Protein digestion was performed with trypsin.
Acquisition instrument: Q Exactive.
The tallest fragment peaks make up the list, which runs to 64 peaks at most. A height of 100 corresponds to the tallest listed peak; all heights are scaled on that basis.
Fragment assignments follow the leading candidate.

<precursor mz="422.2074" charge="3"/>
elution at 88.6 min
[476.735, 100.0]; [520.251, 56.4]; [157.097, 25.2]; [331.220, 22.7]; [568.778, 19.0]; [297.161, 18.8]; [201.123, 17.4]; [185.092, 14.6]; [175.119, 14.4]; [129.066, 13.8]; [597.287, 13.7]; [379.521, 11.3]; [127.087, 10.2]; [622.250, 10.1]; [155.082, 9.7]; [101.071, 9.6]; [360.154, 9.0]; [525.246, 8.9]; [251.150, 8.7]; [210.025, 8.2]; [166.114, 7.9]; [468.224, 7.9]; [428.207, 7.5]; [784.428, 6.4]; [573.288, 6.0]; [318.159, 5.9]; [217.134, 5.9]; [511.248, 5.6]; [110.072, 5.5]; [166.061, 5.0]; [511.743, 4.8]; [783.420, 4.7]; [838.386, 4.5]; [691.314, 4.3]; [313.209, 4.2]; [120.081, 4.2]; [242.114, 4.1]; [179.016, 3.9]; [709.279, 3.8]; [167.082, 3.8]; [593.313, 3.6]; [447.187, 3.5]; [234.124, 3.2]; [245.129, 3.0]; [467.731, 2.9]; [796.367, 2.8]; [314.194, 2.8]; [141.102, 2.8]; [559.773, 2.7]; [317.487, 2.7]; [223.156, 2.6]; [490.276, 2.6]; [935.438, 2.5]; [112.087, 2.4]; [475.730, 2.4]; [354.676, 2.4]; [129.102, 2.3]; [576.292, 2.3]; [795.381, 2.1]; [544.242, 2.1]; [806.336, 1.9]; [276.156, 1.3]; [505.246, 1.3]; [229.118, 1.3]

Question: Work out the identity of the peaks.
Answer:
mz,ion
175.119,y1+ +R
331.220,y2+ +R
166.114,y2++
593.313,y4+ +FD
297.161,y4++
354.676,y5++ +D
428.207,y6++ +F
476.735,y7++ +P
520.251,y8++ +S
568.778,y9++ +P
379.521,y9+++
597.287,y10++ +G
129.066,b2+ +AG
313.209,y2-H2O+
314.194,y2-NH3+
576.292,y4-NH3+
691.314,y5-NH3+
838.386,y6-NH3+
935.438,y7-NH3+
467.731,y7-H2O++
468.224,y7-NH3++
511.248,y8-H2O++
511.743,y8-NH3++
559.773,y9-H2O++
101.071,a2+
127.087,internal-GP-CO
155.082,internal-GP
157.097,internal-PS-CO
167.082,internal-PS-H2O
185.092,internal-PS
217.134,internal-PF-CO
242.114,internal-GPS
245.129,internal-PF
360.154,internal-PFD
447.187,internal-SPFD
544.242,internal-PSPFD
622.250,internal-PFDFD
112.087,immonium R-NH3
120.081,immonium F

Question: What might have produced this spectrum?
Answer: AGPSPFDFDRR
How sure: 0.99
Not ruled out: nothing close